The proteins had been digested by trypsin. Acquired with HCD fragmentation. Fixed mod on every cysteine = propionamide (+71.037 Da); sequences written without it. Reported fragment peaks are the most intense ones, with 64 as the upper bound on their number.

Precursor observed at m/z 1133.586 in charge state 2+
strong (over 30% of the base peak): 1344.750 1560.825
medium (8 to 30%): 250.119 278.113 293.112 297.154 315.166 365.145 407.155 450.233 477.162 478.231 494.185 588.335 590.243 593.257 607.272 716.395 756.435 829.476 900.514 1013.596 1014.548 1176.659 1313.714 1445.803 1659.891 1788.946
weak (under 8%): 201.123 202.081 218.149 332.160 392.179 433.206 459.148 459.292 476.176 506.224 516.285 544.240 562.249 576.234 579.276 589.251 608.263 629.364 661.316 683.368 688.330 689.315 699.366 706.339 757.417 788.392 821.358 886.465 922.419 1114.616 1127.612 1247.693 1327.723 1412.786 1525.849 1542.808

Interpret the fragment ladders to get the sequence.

A precursor at m/z 1133.586 with charge 2+ means a neutral mass of 2265.157 Da.

y ions: C-terminus first, starting mass water plus a proton (19.018):
y2 218.149: +199.131 = a gap that could be A + K
y4 459.292: +241.143 = a gap that could be L/I + Q
y5 588.335: +129.043 = E
y6 716.395: +128.060 = Q
y7 829.476: +113.081 = L/I
y8 900.514: +71.038 = A
y9 1013.596: +113.082 = L/I
y10 1176.659: +163.063 = Y
y11 1247.693: +71.034 = A
y12 1344.750: +97.057 = P
y13 1445.803: +101.053 = T
y14 1560.825: +115.022 = D
y15 1659.891: +99.066 = V
y16 1788.946: +129.055 = E
Last y ion to whole peptide (MH+): 477.22 = unidentified residues

b series read N-terminus first; origin at a proton (1.007):
b2 201.123: +200.116 = a gap that could be L/I + S, or T + V
b3 315.166: +114.043 = N
b4 478.231: +163.065 = Y
b5 607.272: +129.041 = E
b6 706.339: +99.067 = V
b8 922.419: +216.080 = a gap that could be D + T, or E + S

Reading, N- to C-terminus: {200.116}NYEVDTPAYLALQE{241.143}{199.131} (unresolved stretches are given as masses). I and L are not distinguished.

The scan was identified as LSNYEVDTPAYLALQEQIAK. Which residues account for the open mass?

The gap of 200.116 is LS, calculated 200.116.
The gap of 241.143 is QI, calculated 241.143.
The gap of 199.131 is AK, calculated 199.132.
Its calculated mass is 2265.153 Da, and the precursor gives 2265.157.

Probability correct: 99%
Fragment assignments: b_2 201.123, internal SN 202.081, y_2 218.149, internal NY-CO 250.119, internal NY 278.113, internal YE 293.112, b_3-H2O 297.154, b_3 315.166, internal PAY 332.160, internal SNY 365.145, internal YEV 392.179, internal NYE 407.155, internal TPAY 433.206, a_4 450.233, y_4 459.292, b_4 478.231, internal SNYE 494.185, internal NYEV 506.224, internal PAYLA 516.285, a_5 579.276, y_5 588.335, b_5-NH3 590.243, b_5 607.272, internal PAYLAL 629.364, b_6-H2O 688.330, b_6-NH3 689.315, y_6-NH3 699.366, b_6 706.339, y_6 716.395, y_7 829.476, y_16-NH3++ 886.465, y_8 900.514, b_8 922.419, y_9 1013.596, y_10 1176.659, y_11 1247.693, y_12-NH3 1327.723, y_12 1344.750, y_13 1445.803, y_14-H2O 1542.808, y_14 1560.825, y_15 1659.891, y_16 1788.946